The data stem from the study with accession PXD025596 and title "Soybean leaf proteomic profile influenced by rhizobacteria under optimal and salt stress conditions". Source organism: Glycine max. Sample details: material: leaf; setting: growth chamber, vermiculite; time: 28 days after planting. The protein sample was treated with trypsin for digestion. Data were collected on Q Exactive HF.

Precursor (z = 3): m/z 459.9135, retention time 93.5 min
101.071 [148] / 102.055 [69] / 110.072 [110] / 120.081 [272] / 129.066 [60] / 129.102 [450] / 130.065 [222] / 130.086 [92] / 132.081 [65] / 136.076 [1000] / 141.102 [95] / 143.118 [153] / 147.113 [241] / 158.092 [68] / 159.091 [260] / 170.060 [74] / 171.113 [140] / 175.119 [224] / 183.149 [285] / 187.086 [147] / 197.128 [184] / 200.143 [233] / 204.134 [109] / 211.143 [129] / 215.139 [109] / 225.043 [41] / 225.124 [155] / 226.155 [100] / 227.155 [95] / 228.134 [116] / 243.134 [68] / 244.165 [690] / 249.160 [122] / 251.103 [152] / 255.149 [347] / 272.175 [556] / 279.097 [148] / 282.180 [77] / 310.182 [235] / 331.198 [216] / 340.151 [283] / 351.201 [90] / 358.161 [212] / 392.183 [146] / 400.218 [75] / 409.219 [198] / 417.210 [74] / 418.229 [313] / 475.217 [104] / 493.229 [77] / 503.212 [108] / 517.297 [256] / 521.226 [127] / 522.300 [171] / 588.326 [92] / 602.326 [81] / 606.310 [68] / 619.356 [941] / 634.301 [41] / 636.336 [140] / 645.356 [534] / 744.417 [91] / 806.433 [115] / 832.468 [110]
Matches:
1. ELDYLVGAVSSPK	99%
Modified residues: none | Molecular formula: C62H100N14O21 | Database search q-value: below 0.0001 | Source protein: Phosphoglycerate kinase (LOC100801951, A0A0R0GFW6) | Order not fixed by the main ion series: E1-L2, G7-A8
Peak assignments:
  147.113 y_1
  244.165 y_2
  331.198 y_3
  418.229 y_4
  517.297 y_5
  645.356 y_7
  744.417 y_8
  243.134 b_2
  358.161 b_3
  521.226 b_4
  129.102 y_1-18
  130.086 y_1-17
  226.155 y_2-18
  400.218 y_4-18
  225.124 b_2-18
  340.151 b_3-18
  503.212 b_4-18
  102.055 a_1
  215.139 a_2
  493.229 a_4
  228.134 internal-VGA
  392.183 internal-LDY
  136.076 Imm-Y